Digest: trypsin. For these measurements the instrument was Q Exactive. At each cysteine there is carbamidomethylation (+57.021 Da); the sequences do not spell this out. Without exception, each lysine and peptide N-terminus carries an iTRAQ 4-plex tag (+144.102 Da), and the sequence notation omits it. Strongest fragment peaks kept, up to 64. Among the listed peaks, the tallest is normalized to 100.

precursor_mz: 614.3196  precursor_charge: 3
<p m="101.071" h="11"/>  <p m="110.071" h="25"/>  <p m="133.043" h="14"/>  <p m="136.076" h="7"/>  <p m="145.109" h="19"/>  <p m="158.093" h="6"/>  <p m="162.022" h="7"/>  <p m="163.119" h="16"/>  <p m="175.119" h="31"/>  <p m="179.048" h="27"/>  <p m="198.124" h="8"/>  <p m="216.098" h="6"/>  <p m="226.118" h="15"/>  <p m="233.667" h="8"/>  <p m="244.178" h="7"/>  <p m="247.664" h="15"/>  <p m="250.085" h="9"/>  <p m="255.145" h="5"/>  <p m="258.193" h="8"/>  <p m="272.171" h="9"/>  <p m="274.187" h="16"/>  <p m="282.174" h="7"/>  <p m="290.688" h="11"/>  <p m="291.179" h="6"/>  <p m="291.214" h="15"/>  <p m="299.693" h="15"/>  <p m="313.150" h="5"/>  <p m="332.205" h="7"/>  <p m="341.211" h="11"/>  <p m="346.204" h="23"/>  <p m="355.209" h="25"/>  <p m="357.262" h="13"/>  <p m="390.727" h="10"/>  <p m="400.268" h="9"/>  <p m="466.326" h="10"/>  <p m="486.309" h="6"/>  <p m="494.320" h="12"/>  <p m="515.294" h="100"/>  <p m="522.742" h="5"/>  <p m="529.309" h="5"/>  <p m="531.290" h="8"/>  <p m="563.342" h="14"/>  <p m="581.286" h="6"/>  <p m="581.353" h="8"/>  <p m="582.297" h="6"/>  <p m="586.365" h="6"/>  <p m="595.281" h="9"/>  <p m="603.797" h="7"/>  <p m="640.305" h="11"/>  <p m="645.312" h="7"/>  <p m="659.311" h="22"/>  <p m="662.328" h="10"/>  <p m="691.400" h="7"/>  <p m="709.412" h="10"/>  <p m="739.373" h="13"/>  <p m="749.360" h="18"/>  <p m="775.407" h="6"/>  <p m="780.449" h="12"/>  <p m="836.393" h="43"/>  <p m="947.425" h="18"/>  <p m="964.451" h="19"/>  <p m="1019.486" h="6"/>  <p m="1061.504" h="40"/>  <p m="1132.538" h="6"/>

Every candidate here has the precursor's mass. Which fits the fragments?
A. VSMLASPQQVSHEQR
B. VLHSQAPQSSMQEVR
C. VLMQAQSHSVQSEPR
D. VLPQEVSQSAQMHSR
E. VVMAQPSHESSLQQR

VLHSQAPQSSMQEVR (B).

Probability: 0.99
Identified fragments:
175.119	y1+
274.187	y2+
531.290	y4+
662.328	y5+
749.360	y6+
836.393	y7+
964.451	y8+
1061.504	y9+
1132.538	y10+
244.178	b1+
357.262	b2+
494.320	b3+
247.664	b3++
581.353	b4+
291.179	b4++
709.412	b5+
355.209	b5++
780.449	b6+
390.727	b6++
158.093	y1-NH3+
947.425	y8-NH3+
522.742	y9-NH3++
563.342	b4-H2O+
282.174	b4-H2O++
691.400	b5-H2O+
346.204	b5-H2O++
466.326	a3+
198.124	internal-PQ-CO
216.098	internal-SQ
226.118	internal-PQ
313.150	internal-PQS
101.071	immonium Q
110.071	immonium H
145.109	whole tag